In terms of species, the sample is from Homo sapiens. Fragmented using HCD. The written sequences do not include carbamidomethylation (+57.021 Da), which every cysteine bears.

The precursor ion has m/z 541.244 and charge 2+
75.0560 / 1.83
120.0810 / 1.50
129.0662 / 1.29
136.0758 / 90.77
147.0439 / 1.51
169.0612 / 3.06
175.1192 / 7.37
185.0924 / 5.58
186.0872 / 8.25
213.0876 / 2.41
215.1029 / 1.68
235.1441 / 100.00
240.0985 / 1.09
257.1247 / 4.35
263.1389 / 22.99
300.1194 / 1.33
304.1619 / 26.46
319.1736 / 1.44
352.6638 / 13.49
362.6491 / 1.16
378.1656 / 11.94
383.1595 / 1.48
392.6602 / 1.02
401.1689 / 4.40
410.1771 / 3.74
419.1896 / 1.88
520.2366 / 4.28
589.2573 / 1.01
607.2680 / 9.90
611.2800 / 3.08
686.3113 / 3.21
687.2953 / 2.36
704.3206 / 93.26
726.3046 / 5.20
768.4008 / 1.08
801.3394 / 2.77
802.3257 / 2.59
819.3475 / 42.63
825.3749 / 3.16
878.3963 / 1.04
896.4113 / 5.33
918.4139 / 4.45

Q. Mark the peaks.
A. 175.1192 [y1]; 304.1619 [y2]; 419.1896 [y3]; 520.2366 [y4]; 607.2680 [y5]; 704.3206 [y6]; 352.6638 [y6^2]; 819.3475 [y7]; 410.1771 [y7^2]; 918.4139 [y8]; 263.1389 [b2]; 378.1656 [b3]; 589.2573 [y5-H2O]; 686.3113 [y6-H2O]; 687.2953 [y6-NH3]; 801.3394 [y7-H2O]; 802.3257 [y7-NH3]; 401.1689 [y7-H2O^2]; 235.1441 [a2]; 185.0924 [internal-PS]; 213.0876 [internal-DP]; 215.1029 [internal-VD]; 300.1194 [internal-DPS]; 136.0758 [immonium Y]

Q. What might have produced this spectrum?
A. YVDPSTDER
Match confidence: 0.99